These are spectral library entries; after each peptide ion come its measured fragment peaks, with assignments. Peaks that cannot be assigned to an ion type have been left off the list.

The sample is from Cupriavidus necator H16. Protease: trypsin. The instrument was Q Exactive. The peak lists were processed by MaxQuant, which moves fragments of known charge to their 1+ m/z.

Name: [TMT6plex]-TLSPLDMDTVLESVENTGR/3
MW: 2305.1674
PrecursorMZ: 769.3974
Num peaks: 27
102.056 10 imm(E)
104.054 33 imm(M)
158.093 10 y1-NH3
175.120 27 y1
219.081 14 int(DM-CO)
230.172 69 tag ion
232.142 8 y2
243.135 13 int(LE)
247.076 9 int(DM)
326.173 26 int(PLD)
331.220 9 b1
444.304 14 b2
447.233 12 y4
513.325 14 b3-H2O
531.336 75 b3
576.276 21 y5
675.344 14 y6
741.473 25 b5
762.377 51 y7
856.500 100 b6
873.410 9 y8-H2O
891.419 47 y8
987.536 10 b7
1004.502 61 y9
1102.569 29 b8
1185.601 27 b9-H2O
1203.618 40 b9
Probability: 99%

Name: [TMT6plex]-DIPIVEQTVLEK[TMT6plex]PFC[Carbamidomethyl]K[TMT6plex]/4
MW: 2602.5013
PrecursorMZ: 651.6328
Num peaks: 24
101.072 12 imm(Q)
102.056 25 imm(E)
120.081 39 imm(F)
201.124 12 int(TV)
229.120 13 int(VE)
230.171 94 tag ion
345.198 20 b1
376.277 63 y1
430.287 15 a2
458.282 79 b2
487.310 17 int(EK[TMT6plex])
536.308 14 y2
555.336 34 b3
600.393 12 int(LEK[TMT6plex])
640.425 17 a4
668.419 100 b4
767.488 50 b5
780.429 65 y4
896.529 25 b6
1137.687 29 y5
1266.730 30 y6
1379.814 72 y7
1478.882 37 y8
1579.934 28 y9
Probability: 99%